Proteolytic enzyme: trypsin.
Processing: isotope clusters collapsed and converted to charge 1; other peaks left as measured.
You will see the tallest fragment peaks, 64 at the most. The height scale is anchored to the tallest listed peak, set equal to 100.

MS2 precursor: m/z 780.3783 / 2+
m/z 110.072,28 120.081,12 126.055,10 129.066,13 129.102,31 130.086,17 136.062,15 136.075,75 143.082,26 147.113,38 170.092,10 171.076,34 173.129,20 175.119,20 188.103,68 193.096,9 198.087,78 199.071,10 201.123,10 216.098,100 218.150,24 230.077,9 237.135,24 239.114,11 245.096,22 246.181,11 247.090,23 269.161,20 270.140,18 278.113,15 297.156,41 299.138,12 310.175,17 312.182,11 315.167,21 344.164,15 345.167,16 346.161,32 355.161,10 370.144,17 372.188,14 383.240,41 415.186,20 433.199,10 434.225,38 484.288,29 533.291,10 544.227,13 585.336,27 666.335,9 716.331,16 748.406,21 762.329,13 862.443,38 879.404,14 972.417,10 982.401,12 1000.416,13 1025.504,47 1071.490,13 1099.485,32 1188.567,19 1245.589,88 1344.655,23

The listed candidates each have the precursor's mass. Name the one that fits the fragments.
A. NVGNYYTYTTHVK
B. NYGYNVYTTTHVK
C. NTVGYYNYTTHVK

C. Counting the matched b and y ions gives 6 for A, 6 for B and 14 for C.

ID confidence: 99%
Assigned peaks: [(147.113, "y1"), (246.181, "y2"), (383.240, "y3"), (484.288, "y4"), (585.336, "y5"), (748.406, "y6"), (862.443, "y7"), (1025.504, "y8"), (1188.567, "y9"), (1245.589, "y10"), (1344.655, "y11"), (216.098, "b2"), (315.167, "b3"), (372.188, "b4"), (129.102, "y1-H2O"), (130.086, "y1-NH3"), (198.087, "b2-H2O"), (199.071, "b2-NH3"), (297.156, "b3-H2O"), (355.161, "b4-NH3"), (188.103, "a2"), (173.129, "int(TV-CO)"), (201.123, "int(TV)"), (237.135, "int(HV)"), (239.114, "int(TH)"), (278.113, "int(YN)"), (110.072, "immonium H"), (136.075, "immonium Y")]